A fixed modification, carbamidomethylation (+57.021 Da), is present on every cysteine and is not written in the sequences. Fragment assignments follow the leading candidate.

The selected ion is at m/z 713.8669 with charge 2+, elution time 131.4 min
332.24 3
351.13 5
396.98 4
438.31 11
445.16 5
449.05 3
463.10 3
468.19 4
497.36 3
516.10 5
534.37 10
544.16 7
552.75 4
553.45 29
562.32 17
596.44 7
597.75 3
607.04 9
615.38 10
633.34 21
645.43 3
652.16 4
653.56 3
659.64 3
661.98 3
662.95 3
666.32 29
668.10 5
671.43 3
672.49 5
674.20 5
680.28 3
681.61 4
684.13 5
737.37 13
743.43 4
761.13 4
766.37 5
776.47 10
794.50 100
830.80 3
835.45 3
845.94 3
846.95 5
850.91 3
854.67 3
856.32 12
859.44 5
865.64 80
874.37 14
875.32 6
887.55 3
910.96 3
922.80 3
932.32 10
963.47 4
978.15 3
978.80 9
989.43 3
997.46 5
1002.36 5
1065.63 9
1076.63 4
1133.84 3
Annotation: 351.13 (y3), 438.31 (y4), 553.45 (y5), 666.32 (y6), 737.37 (y7), 794.50 (y8), 865.64 (y9), 978.80 (y10), 1065.63 (y11), 607.04 (y12²⁺), 562.32 (b5), 633.34 (b6), 874.37 (b9), 989.43 (b10), 1076.63 (b11), 776.47 (y8-H2O), 615.38 (b6-H2O), 672.49 (b7-H2O), 743.43 (b8-H2O), 856.32 (b9-H2O), 534.37 (a5), 875.32 (b9 iso1)
Best hit: VDFSLAGALN[Deamidated]SGFK
P(correct): 0.99
Calculated mass: 1425.7140 Da
Precursor mass error: +3.7 ppm
Explained intensity: 71%
Bond coverage: 10 of 13
Protein match: Glial fibrillary acidic protein (GFAP, Q28115)
Residues: 46-59
Organism: Bos taurus
Residues whose order the peaks leave open: V1-D2, G12-K14

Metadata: Sample: Bos taurus. Sample details: material: brain cortex; health: healthy; treatment: aged (16-24 years). Digestion protease: trypsin. Mass spectrometer LTQ Orbitrap, fragmentation CID. Low-resolution MS/MS; allow 0.5 m/z on fragment masses.